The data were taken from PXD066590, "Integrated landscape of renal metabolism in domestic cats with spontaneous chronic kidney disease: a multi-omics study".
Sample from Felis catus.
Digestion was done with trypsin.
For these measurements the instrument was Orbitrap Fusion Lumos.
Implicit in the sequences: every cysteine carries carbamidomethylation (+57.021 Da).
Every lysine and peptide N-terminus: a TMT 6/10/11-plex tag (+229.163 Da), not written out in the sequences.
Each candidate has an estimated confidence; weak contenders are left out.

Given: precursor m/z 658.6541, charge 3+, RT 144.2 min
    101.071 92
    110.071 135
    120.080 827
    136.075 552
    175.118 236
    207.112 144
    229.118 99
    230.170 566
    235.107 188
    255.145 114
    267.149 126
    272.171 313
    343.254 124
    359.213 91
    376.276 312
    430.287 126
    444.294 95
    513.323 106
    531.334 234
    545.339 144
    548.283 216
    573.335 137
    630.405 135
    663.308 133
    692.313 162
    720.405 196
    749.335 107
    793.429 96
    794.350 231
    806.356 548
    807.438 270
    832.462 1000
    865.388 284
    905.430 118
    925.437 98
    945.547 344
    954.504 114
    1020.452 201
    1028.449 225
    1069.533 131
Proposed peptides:
#1 EMSDGGVDFSFEVIGR 99%
Molecular formula: C83[13C]4H133N20[15N]O29S; Monoisotopic mass: 1972.9403 Da; Share of listed intensity explained: 41%; Bonds covered: 11 of 15; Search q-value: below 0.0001; From protein: alcohol dehydrogenase (ADH1C, A0ABI7ZWV5); Organism: Felis catus
Peaks accounted for:
120.080,immonium F
175.118,y1
230.170,intact tag
359.213,b1
444.294,y4
573.335,y5
692.313,b4
720.405,y6
749.335,b5
806.356,b6
807.438,y7
905.430,b7
954.504,y8
1020.452,b8
1069.533,y9